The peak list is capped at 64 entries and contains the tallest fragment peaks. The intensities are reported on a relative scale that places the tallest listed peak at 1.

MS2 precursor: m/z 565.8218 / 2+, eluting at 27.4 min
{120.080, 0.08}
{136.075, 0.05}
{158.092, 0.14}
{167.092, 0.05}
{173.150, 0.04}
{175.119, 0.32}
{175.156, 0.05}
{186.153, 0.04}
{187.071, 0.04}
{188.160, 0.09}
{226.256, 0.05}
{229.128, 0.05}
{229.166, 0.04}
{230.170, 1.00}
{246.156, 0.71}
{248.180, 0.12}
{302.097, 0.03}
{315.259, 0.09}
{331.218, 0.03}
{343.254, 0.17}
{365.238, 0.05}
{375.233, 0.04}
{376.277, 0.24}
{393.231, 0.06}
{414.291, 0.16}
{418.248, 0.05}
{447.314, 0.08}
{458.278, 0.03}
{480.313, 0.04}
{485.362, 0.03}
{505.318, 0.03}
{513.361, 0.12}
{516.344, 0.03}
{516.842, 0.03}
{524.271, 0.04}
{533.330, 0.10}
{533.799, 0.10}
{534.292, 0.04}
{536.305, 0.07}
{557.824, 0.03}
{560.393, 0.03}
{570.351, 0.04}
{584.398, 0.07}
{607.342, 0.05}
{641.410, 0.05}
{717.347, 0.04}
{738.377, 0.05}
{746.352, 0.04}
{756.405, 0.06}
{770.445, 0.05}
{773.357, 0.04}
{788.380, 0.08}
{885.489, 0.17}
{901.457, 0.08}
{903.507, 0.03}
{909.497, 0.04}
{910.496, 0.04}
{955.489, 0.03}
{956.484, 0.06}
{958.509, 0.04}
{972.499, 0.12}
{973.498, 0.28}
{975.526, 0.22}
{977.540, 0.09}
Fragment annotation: 158.09 (y1-NH3), 175.12 (y1), 229.13 (y2-NH3), 230.17 (cleaved tag), 246.16 (y2), 302.10 (GED internal), 315.26 (a1), 343.25 (b1), 414.29 (b2), 485.36 (a3), 513.36 (b3), 584.40 (b4), 641.41 (b5), 717.35 (y7), 788.38 (y8), 885.49 (b7)
Plausible peptides:
* [TMT6plex]-LAVAGEDAR [firm, 99%]
Modifications: a TMT 6/10/11-plex tag on the N-terminus; Formula: C45[13C]4H84N13[15N]O16; Monoisotopic mass: 1129.6294 Da; Explained intensity: 51%; Cleavages seen: 7 of 8; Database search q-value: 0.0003; Species: Homo sapiens; Neutral mass: 1129.629 Da

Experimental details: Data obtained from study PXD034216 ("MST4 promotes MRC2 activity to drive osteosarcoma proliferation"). The sample was prepared from Homo sapiens. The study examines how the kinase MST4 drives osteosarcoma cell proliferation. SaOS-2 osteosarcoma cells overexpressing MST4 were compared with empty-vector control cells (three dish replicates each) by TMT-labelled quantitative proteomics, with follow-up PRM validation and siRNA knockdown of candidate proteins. Experimental condition: strain: SaOS-2; material: osteosarcoma cells; tmt mix: MST4 overexpression and empty vector control, three replicates each. Protease: trypsin. Acquisition: HCD on Orbitrap Fusion.